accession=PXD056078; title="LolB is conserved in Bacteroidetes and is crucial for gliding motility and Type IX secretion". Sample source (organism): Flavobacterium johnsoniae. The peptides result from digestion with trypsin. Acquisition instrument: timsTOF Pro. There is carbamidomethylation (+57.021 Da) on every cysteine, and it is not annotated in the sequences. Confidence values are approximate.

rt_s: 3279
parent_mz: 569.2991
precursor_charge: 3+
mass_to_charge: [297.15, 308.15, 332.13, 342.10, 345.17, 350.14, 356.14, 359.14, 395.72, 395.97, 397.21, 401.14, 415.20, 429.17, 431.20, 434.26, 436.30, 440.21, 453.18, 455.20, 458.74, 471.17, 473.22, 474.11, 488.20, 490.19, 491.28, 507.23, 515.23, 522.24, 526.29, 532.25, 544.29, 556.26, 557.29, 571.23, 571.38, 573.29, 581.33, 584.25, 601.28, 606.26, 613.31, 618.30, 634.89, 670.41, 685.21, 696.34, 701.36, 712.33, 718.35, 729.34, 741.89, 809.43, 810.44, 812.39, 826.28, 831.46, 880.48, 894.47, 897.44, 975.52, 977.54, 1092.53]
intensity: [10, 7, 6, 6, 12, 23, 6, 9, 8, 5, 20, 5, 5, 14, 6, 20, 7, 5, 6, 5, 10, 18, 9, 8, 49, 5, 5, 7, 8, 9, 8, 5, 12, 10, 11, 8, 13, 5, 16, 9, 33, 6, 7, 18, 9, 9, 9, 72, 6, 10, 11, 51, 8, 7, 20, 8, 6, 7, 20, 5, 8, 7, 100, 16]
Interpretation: WWDIQPAIDFSSIK, good, 90%
Modified residues: none
Monoisotopic mass: 1704.8512 Da
Precursor error: +14.2 ppm
Matched intensity: 45%
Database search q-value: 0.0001
From protein: Outer membrane receptor for ferrienterochelin and colicins (SAMN05444388_103236, A0A1M5KW87)
Position in protein: 644-657
Organism: Flavobacterium johnsoniae
Precursor neutral mass: 1704.875 Da
Residues whose order the peaks leave open: W1-D3, I8-D9, S11-K14
Peak annotations:
- internal QPA, 297.15
- a2, 345.17
- internal DFS, 350.14
- internal PAID, 397.21
- internal WDI, 415.20
- y4, 434.26
- b3, 488.20
- y10-H2O++, 544.29
- a4, 573.29
- y5, 581.33
- b4, 601.28
- b5, 729.34
- y7, 809.43
- y8, 880.48
- b7, 897.44
- y9, 977.54